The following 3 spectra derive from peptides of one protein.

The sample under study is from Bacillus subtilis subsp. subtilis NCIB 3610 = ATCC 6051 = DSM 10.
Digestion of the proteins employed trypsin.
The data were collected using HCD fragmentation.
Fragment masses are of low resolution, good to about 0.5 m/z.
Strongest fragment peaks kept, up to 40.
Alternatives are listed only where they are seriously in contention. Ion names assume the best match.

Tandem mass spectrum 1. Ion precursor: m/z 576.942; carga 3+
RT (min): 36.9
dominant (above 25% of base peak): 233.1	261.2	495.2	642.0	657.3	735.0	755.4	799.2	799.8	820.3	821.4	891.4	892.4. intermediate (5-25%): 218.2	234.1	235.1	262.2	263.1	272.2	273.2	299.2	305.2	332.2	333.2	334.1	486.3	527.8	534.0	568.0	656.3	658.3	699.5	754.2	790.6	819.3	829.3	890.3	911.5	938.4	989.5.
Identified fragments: y2 (218.2), y3 (305.2), y9 2+ (534.0), y11 2+ (642.0), y12 2+ (699.5), y13 2+ (735.0), y14 2+ (799.8), b2 (261.2), b3 (332.2), b11 2+ (656.3), y14-H2O 2+ (790.6), a2 (233.1)
Call: MEADTDTYRDLLSAK
ID confidence: almost certain, 99%

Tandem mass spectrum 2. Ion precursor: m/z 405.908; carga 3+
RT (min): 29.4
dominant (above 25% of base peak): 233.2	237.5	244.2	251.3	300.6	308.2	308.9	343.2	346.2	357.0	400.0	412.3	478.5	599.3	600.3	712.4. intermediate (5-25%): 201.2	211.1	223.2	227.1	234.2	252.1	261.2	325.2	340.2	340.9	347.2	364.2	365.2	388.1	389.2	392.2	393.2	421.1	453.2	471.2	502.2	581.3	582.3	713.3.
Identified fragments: y3 (343.2), y4 (471.2), y6 (599.3), y7 (712.4), y8 2+ (421.1), y9 2+ (478.5), b2 (261.2), b5 2+ (308.9), y3-H2O (325.2), y4-H2O (453.2), b7-H2O 2+ (364.2), a2 (233.2), y7 2+ or y10 3+ (357.0), prec-H2O 3+ (400.0), y6 13C (600.3), y7 13C (713.3)
Call: FIDQLGAKPVK
ID confidence: almost certain, 99%

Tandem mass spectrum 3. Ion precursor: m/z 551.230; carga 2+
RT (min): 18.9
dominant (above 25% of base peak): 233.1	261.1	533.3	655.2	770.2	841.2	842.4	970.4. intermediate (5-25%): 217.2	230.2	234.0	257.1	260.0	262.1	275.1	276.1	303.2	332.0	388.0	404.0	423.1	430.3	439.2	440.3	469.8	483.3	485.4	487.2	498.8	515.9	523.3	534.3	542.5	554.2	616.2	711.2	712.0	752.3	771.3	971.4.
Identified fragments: y3 (439.2), y4 (554.2), y5 (655.2), y6 (770.2), y7 (841.2), y8 (970.4), b2 (261.1), b3 (332.0), y6-H2O (752.3), a2 (233.1), prec-H2O 2+ (542.5), y6 13C (771.3), y7 13C (842.4), y8 13C (971.4)
Call: MEADTDTYR
ID confidence: almost certain, 99%

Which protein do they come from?
Galactose-1-phosphate uridylyltransferase (galT, P39575).

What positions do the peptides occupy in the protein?
MEADTDTYR (72-80), MEADTDTYRDLLSAK (72-86), FIDQLGAKPVK (499-509).

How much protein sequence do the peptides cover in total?
Residues covered: 26; residues in the protein: 513; coverage: 5%.